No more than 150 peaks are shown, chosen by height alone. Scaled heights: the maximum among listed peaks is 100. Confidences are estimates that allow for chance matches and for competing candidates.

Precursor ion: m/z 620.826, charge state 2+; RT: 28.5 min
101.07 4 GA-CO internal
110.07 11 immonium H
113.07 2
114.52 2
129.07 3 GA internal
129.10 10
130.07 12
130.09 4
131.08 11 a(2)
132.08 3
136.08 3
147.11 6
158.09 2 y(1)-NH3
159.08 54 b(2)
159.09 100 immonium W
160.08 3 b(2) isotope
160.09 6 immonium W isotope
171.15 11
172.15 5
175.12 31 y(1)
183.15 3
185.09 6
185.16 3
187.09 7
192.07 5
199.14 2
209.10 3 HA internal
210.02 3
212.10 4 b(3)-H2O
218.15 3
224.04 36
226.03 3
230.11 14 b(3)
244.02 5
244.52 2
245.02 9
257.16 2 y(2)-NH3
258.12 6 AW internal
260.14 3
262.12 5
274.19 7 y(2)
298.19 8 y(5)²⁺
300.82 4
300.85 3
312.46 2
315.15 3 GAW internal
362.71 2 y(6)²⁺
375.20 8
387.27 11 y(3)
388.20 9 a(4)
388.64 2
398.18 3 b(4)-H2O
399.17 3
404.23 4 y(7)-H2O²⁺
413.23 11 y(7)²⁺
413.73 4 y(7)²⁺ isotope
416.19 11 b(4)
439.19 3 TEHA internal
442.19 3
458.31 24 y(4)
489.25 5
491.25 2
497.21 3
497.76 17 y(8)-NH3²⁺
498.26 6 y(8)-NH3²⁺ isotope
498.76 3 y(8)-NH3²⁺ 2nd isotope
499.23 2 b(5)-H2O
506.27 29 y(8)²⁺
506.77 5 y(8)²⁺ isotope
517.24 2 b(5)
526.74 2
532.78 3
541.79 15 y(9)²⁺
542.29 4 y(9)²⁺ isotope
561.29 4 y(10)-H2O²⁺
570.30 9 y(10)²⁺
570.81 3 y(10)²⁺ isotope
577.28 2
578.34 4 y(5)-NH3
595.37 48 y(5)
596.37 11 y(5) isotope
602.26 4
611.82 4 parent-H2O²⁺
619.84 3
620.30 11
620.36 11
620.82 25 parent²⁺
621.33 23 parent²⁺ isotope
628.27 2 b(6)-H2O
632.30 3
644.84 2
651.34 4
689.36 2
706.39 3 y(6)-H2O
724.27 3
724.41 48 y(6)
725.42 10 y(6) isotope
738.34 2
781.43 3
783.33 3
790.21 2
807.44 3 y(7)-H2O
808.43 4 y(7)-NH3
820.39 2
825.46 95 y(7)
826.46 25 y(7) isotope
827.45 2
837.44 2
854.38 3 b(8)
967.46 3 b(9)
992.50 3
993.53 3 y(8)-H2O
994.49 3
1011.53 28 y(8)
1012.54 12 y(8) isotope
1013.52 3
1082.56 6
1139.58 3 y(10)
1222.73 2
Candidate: TGAWTEHALVR (confidence 0.99)
PTMs: none; Formula: C55H85N17O16; Share of listed intensity explained: 75%; Neutral mass: 1239.637 Da

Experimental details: Proteins were subjected to digestion with trypsin. Recorded on Q Exactive HF.